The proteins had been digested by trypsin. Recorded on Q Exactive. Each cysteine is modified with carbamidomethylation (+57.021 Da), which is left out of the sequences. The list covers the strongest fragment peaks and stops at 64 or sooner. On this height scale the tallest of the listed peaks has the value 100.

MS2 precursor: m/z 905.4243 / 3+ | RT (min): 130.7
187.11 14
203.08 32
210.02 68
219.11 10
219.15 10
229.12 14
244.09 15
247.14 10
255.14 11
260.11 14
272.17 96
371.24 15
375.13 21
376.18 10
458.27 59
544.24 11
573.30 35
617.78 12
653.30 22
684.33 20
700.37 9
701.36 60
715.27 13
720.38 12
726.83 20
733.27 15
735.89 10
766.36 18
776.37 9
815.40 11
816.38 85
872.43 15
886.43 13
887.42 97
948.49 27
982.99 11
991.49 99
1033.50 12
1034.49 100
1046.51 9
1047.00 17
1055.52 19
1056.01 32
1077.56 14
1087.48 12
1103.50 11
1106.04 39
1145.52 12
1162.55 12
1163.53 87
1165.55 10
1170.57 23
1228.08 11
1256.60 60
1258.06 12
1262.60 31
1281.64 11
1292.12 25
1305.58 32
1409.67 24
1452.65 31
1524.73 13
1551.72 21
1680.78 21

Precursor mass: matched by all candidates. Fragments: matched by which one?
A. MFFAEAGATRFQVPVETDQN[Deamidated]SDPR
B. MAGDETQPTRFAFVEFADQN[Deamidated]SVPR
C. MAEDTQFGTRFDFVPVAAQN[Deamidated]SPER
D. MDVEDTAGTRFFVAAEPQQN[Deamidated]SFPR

Answer B: MAGDETQPTRFAFVEFADQN[Deamidated]SVPR.

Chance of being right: 99%
Fragment assignments:
187.11	int(SV)
203.08	b2+
219.11	int(FA)
219.15	int(FV-CO)
229.12	int(VE)
244.09	int(DQ)
247.14	int(FV)
255.14	y2-NH3+
260.11	b3+
272.17	y2+
371.24	y3+
375.13	b4+
376.18	int(FVE)
458.27	y4+
544.24	b10++
573.30	y5+
617.78	b11++
653.30	b12++
684.33	y6-NH3+
701.36	y6+
715.27	b7-H2O+
720.38	int(PTRFAF)
726.83	b13++
733.27	b7+
776.37	b14++
816.38	y7+
887.42	y8+
982.99	y17-NH3++
991.49	y17++
1034.49	y9+
1046.51	y18-H2O++
1047.00	y18-NH3++
1055.52	y18++
1056.01	y18++ iso1
1087.48	b10+
1106.04	y19++
1145.52	y10-H2O+
1163.53	y10+
1170.57	y20++
1228.08	y21++
1256.60	y22++
1262.60	y11+
1292.12	y23++
1305.58	b12+
1409.67	y12+
1452.65	b13+
1551.72	b14+
1680.78	b15+